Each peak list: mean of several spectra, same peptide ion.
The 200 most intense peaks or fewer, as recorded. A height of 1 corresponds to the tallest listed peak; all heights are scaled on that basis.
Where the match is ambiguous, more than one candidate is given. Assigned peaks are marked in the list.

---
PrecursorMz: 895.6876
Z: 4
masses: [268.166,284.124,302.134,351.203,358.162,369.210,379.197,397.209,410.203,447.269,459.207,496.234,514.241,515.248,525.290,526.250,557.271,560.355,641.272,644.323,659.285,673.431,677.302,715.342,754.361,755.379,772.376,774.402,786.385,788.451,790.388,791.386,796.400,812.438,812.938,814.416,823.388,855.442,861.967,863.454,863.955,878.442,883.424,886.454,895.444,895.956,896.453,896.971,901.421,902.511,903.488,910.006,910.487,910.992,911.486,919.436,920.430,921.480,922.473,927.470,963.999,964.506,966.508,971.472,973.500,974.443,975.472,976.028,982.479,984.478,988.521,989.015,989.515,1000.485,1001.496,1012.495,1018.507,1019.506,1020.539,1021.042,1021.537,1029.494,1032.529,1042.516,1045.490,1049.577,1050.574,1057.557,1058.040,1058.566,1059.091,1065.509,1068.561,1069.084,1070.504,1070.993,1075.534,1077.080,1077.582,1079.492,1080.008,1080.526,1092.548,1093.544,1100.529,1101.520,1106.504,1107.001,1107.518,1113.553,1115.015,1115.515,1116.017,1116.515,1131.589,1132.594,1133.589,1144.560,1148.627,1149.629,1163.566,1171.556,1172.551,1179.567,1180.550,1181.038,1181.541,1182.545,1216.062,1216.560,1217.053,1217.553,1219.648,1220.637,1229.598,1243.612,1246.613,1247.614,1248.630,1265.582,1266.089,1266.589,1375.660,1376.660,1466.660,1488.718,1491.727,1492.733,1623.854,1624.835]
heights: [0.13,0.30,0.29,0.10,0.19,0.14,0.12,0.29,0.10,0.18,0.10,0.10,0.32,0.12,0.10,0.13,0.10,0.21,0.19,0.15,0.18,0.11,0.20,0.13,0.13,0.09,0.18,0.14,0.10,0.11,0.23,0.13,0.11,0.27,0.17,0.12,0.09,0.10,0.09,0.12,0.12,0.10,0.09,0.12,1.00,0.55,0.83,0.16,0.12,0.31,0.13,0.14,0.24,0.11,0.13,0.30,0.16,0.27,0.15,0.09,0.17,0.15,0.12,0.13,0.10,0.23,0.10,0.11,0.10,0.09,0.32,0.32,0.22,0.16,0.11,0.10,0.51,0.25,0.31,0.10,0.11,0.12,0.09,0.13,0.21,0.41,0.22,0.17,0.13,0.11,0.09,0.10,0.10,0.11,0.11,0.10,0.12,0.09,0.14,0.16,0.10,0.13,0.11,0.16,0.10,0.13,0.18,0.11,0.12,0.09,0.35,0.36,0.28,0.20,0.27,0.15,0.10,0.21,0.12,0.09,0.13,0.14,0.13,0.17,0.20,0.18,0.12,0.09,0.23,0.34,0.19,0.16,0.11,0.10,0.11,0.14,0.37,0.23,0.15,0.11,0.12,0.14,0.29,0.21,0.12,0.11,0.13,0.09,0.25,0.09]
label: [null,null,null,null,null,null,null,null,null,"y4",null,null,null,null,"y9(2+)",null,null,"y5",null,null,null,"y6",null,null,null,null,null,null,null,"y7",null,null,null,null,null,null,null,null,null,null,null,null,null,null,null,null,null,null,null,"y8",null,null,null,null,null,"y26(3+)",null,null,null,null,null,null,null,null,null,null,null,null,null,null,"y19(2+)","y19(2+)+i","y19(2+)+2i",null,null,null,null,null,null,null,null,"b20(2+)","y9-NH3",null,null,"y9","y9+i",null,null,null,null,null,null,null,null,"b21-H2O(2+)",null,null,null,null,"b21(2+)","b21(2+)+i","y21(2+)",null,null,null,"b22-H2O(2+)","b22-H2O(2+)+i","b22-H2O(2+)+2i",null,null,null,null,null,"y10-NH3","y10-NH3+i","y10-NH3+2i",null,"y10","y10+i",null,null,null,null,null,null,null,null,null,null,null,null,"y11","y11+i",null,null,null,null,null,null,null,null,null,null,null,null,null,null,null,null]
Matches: {"SLEANN[+0.9840]GHDGTWIAHPGLADTAMAVFNDILGSRK": "medium, 75%", "SLEAN[+0.9840]NGHDGTWIAHPGLADTAMAVFNDILGSRK": "very low, 15%"}
Localization is not certain.
Protein match: Malate synthase A (aceB, P08997)
Organism: Escherichia coli

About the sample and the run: Material from Escherichia coli was analysed. Fragment ions were generated by HCD.